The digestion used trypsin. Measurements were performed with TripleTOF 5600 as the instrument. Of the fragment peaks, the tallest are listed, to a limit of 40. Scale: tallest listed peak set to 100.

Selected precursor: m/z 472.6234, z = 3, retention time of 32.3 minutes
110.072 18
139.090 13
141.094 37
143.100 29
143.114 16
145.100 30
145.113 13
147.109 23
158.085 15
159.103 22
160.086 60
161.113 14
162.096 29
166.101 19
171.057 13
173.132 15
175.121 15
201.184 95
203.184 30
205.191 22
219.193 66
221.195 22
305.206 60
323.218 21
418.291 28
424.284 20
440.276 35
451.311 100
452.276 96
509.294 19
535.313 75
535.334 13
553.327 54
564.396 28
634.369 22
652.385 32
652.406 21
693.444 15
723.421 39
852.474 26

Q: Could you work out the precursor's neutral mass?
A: 1414.848 Da. Working: subtract the proton mass 1.00728 from the m/z, then multiply by 3.

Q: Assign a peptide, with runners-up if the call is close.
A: {"[+304.2054]-FTVAELK[+304.2054]": "confident"}

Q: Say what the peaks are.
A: 424.284 (a1); 451.311 (y1); 452.276 (b1); 535.313 (b2-H2O); 553.327 (b2); 564.396 (y2); 652.406 (b3); 693.444 (y3); 723.421 (b4); 852.474 (b5)